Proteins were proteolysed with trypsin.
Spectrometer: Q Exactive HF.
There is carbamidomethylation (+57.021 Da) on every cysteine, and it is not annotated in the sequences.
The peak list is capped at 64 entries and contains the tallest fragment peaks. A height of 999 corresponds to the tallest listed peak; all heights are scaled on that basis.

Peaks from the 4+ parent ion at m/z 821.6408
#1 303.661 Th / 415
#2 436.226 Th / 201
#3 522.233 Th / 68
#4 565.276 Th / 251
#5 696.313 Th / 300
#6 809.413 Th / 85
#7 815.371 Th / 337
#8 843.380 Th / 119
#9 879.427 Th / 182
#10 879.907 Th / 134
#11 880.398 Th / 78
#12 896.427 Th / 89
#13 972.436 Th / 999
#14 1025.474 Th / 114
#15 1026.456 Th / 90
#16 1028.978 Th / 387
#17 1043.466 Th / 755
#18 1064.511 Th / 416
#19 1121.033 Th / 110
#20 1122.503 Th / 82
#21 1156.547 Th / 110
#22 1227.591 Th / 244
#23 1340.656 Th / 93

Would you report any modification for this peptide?
Modifications to report: none.

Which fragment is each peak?
y3 +FNR 436.226; y4 +E 565.276; y5 +M 696.313; y6 +L 809.413; y7 +S 896.427; y8 +E 1025.474; y12^2 815.371; y15^2 +LWQ 1028.978; y16^2 +A 1064.511; y17^2 +L 1121.033; b7 843.380; b8 +E 972.436; b9 +A 1043.466; b9^2 522.233; b10 +L 1156.547; b11 +A 1227.591; b12 +L 1340.656; y9-H2O 1122.503; b9-NH3 1026.456

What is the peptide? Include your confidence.
KLENNDEEALALWQWFRDESLMEFNR
Estimated probability: 99%

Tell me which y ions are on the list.
y3, y4, y5, y6, y7, y8, y12, y15, y16 and y17.